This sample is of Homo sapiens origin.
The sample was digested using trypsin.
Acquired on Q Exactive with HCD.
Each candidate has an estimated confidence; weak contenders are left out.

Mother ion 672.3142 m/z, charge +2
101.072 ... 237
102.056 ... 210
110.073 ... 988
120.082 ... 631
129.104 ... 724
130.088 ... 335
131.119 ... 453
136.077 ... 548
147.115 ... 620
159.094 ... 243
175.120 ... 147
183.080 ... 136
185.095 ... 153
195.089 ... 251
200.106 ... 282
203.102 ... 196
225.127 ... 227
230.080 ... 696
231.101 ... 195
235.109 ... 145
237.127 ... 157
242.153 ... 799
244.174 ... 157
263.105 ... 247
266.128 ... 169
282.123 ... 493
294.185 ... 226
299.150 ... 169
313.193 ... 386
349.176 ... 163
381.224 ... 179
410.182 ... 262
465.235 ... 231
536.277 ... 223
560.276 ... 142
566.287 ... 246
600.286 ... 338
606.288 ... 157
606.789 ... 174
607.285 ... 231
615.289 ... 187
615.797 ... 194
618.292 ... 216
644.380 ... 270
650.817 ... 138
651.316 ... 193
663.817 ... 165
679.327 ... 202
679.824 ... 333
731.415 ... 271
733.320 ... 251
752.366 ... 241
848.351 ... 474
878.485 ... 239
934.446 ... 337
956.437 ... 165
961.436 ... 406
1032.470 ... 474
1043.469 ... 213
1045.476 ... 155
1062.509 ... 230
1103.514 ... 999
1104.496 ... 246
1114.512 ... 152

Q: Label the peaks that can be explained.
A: y1 +K (147.115); y2 +F (294.185); y3 +S (381.224); y7 (934.446); y8 +Q (1062.509); y9++ +H (600.286); b3 +SGH (282.123); b4 +Q (410.182); y1-H2O (129.104); y1-NH3 (130.088); y8-NH3 (1045.476); Imm-Q (101.072); Imm-E (102.056); Imm-H (110.073); Imm-F (120.082); Imm-Y (136.077)

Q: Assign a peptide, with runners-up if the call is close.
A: {"SGHQFENYSFK": 0.99}

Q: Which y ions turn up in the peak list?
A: y1, y2, y3, y7, y8 and y9.

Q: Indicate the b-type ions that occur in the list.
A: b3 and b4.